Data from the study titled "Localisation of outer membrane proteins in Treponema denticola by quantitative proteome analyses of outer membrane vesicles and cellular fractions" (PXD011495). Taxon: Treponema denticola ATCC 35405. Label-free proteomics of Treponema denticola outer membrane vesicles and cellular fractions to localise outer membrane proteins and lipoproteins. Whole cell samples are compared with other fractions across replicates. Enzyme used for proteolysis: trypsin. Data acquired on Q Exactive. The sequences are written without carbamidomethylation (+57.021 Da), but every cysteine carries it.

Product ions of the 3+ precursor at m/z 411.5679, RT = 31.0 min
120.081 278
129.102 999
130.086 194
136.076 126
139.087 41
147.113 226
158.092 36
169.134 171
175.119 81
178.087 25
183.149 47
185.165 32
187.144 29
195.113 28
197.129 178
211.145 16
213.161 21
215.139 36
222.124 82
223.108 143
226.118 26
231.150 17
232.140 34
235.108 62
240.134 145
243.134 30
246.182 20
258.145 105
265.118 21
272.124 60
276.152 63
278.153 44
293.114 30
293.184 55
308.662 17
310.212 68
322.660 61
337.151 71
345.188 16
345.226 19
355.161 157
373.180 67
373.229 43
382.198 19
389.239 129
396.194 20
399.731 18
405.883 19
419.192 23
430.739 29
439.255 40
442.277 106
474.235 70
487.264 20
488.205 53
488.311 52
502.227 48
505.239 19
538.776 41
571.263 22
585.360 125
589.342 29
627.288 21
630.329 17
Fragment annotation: 120.08: imm. F | 129.10: y1-H2O | 130.09: y1-NH3 | 147.11: y1 | 178.09: b3-H2O 2+ | 240.13: b2-H2O | 258.15: b2 | 276.15: y2 | 293.18: y5 2+ | 310.21: internal PVL | 355.16: b3-H2O | 389.24: y3 | 439.26: internal PVLE | 488.31: y4 | 502.23: b4-H2O | 585.36: y5 | 630.33: b5-H2O
Match: EKDFKPVLEK, probability 0.99
Modified residues: none; Theoretical neutral mass: 1231.6812 Da; Share of listed intensity explained: 55%; Backbone bonds with an ion: 6 of 9; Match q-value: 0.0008; Neutral mass: 1231.682 Da